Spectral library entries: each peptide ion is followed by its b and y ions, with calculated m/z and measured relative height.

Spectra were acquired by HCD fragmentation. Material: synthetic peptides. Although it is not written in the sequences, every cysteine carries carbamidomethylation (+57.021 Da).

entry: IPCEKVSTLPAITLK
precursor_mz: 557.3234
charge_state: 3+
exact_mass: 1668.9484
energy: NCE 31
peak_mz: [147.113, 211.144, 260.197, 321.713, 361.245, 364.194, 378.255, 407.710, 458.234, 474.329, 500.217, 514.776, 545.366, 585.876, 598.821, 628.312, 642.419, 650.398, 655.363, 705.887, 727.381, 730.413, 755.503, 778.939, 814.413, 856.550, 915.460, 943.582, 1028.544, 1042.651, 1299.788]
intensity: [13, 6, 5, 44, 11, 3, 3, 2, 10, 7, 3, 4, 7, 2, 3, 5, 100, 3, 2, 1, 5, 22, 8, 55, 2, 5, 11, 11, 4, 4, 1]
ann: ["y1", "b2", "y2", "y6++", "y3", "b6++", "y7++", "b7++", "b8++", "y4", "b4", "b9++", "y5", "y11++", "b11++", "b5", "y6", "y12++", "b12++", "b13++", "b6", "y13++", "y7", "y14++", "b7", "y8", "b8", "y9", "b9", "y10", "y12"]

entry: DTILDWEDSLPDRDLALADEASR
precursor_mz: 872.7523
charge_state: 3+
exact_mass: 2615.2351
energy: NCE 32
peak_mz: [175.119, 217.082, 262.151, 330.166, 333.188, 443.250, 462.231, 558.277, 577.258, 608.818, 648.295, 666.331, 714.857, 744.356, 761.379, 771.400, 814.916, 832.416, 872.429, 928.439, 936.950, 945.500, 1029.990, 1060.527, 1087.503, 1144.046, 1200.588]
intensity: [9, 26, 2, 32, 8, 8, 27, 5, 7, 25, 12, 2, 47, 4, 9, 9, 53, 10, 39, 8, 38, 8, 74, 3, 100, 66, 12]
ann: ["y1", "b2", "y2", "b3", "y3", "b4", "y4", "b5", "y5", "y11++", "y6", "y12++", "y13++", "b6", "y7", "y14++", "y15++", "y8", "y16++", "b16++", "y17++", "y9", "y18++", "y10", "y19++", "y20++", "y21++"]

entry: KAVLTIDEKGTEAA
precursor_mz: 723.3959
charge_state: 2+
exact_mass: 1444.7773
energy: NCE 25
peak_mz: [161.092, 200.139, 290.135, 299.208, 412.292, 448.204, 513.340, 576.299, 626.424, 643.354, 678.872, 705.341, 741.451, 820.368, 870.493, 933.452, 998.588, 1034.500, 1055.609, 1147.584, 1156.657, 1246.652, 1317.690]
intensity: [7, 19, 6, 40, 55, 5, 31, 14, 41, 53, 100, 48, 42, 32, 17, 35, 15, 72, 7, 50, 8, 27, 21]
ann: ["y2", "b2", "y3", "b3", "b4", "y5", "b5", "y6", "b6", "b12++", "b13++", "y7", "b7", "y8", "b8", "y9", "b9", "y10", "b10", "y11", "b11", "y12", "y13"]